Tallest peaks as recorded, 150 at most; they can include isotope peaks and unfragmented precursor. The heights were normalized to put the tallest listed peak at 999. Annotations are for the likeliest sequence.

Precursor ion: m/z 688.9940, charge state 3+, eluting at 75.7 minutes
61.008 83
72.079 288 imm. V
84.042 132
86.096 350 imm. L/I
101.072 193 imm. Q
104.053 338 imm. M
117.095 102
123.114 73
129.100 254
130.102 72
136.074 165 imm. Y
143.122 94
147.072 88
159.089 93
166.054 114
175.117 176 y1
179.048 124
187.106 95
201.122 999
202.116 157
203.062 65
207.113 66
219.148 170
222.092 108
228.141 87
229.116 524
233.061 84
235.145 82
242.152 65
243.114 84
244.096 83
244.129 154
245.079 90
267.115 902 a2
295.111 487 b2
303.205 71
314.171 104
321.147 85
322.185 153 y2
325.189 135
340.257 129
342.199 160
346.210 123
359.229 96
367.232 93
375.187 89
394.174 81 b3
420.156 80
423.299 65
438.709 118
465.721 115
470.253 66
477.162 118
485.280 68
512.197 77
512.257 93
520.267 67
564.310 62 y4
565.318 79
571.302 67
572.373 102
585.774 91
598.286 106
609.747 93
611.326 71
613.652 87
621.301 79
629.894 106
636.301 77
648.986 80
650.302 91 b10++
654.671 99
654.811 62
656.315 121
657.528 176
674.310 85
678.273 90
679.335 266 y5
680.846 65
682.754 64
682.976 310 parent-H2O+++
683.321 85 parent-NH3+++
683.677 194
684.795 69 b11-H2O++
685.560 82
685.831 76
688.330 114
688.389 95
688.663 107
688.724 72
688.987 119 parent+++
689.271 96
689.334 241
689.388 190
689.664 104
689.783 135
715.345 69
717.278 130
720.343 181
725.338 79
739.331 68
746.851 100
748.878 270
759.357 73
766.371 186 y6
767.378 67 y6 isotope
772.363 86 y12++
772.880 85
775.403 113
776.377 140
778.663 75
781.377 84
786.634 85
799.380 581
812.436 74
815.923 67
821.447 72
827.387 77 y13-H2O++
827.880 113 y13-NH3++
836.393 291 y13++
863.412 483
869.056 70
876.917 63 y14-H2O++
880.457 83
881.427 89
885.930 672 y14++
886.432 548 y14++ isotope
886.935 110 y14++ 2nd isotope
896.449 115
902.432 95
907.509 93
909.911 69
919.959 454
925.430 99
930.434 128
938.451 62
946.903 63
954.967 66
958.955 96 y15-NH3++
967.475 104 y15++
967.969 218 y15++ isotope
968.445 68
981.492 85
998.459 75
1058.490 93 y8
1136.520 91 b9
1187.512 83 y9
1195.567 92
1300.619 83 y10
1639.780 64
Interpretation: MYVQDKIEEYSDEIFR
ID confidence: firm
Calculated monoisotopic mass: 2063.9510 Da
Bond coverage: 13 of 15
Source protein: Ferredoxin--NADP reductase, chloroplastic (L484_026009, W9R7S9)
Position in protein: 325-340

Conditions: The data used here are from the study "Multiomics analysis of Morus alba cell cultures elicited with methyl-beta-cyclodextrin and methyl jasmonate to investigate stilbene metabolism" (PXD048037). The sample is from Morus alba. Experimental condition: material: suspension culture cells; extract: total protein, phenol extraction, tryptic digest; time: 24 h. Proteolysis was carried out with trypsin. How were the spectra acquired? On 6550 iFunnel Q-TOF LC/MS, using CID.